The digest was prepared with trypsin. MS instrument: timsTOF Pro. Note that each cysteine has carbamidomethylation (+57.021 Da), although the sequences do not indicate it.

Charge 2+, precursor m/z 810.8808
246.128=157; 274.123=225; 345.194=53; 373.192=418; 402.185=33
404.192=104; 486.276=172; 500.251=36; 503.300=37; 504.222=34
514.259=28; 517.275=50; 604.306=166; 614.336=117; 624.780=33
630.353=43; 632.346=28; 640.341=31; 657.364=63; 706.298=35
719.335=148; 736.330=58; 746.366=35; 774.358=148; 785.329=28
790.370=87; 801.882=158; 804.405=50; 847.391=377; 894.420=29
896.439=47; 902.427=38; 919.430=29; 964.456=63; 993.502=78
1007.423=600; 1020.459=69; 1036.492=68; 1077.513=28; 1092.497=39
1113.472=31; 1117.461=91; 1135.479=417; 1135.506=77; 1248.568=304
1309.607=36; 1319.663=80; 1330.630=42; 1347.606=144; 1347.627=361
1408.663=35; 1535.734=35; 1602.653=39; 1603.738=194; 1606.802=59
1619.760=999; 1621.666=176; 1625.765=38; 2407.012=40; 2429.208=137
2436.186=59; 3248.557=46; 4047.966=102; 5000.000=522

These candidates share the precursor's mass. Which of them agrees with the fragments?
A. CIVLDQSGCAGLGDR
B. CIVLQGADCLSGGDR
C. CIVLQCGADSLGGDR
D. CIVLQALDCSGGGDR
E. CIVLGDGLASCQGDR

Option: C; peptide: CIVLQCGADSLGGDR.

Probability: 0.99
Peak assignments: 404.19 is y4; 517.28 is y5; 604.31 is y6; 719.34 is y7; 790.37 is y8; 847.39 is y9; 1007.42 is y10; 504.22 is y10++; 1135.48 is y11; 1248.57 is y12; 624.78 is y12++; 1347.63 is y13; 274.12 is b2; 373.19 is b3; 486.28 is b4; 614.34 is b5; 774.36 is b6; 902.43 is b8; 500.25 is y5-NH3; 1117.46 is y11-H2O; 246.13 is a2; 345.19 is a3; 746.37 is a6; 801.88 is prec-H2O++